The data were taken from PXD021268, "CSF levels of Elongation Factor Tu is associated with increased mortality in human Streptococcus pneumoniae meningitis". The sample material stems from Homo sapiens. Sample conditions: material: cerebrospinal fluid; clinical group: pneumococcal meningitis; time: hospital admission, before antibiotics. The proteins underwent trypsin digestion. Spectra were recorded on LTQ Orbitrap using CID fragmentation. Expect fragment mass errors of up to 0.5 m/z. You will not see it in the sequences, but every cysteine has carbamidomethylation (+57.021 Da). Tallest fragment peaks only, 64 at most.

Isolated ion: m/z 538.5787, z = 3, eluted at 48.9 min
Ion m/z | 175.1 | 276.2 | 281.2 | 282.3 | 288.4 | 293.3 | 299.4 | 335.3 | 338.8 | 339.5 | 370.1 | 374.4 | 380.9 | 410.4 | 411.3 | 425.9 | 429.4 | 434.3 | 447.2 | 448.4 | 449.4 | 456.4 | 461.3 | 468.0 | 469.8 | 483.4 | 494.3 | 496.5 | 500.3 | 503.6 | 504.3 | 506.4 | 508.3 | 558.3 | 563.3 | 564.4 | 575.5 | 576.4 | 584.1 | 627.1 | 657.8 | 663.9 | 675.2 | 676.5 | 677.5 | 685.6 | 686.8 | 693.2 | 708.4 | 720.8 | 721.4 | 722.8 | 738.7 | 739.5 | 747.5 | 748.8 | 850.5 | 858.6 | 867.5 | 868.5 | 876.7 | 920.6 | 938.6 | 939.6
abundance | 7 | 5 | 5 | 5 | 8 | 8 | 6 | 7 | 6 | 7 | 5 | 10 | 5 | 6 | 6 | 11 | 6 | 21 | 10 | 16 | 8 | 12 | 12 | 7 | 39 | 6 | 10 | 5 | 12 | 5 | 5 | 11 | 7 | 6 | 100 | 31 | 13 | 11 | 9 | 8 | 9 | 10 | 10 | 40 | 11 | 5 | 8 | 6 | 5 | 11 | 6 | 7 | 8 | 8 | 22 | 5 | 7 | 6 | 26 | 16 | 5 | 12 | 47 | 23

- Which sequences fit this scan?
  {"QLGEFYEALDCLR": "99%"}

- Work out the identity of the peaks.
  288.4 [y2], 448.4 [y3], 563.3 [y4], 676.5 [y5], 338.8 [y5 2+], 747.5 [y6], 374.4 [y6 2+], 876.7 [y7], 299.4 [b3], 867.5 [b7], 434.3 [b7 2+], 938.6 [b8], 469.8 [b8 2+], 584.1 [b10 2+], 663.9 [b11 2+], 720.8 [b12 2+], 410.4 [b4-H2O], 721.4 [b6-NH3], 920.6 [b8-H2O], 564.4 [y4 isotope], 677.5 [y5 isotope], 868.5 [b7 isotope], 939.6 [b8 isotope]

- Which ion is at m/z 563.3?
  Ion y4 is the peak at m/z 563.3: the last 4 residues (DCLR), charge 1+.

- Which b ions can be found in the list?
  b3, b7, b8, b10, b11 and b12.

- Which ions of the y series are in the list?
  y2, y3, y4, y5, y6 and y7.

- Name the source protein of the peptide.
  Alpha-1-acid glycoprotein 1 (ORM1, P02763), residues 155 to 167.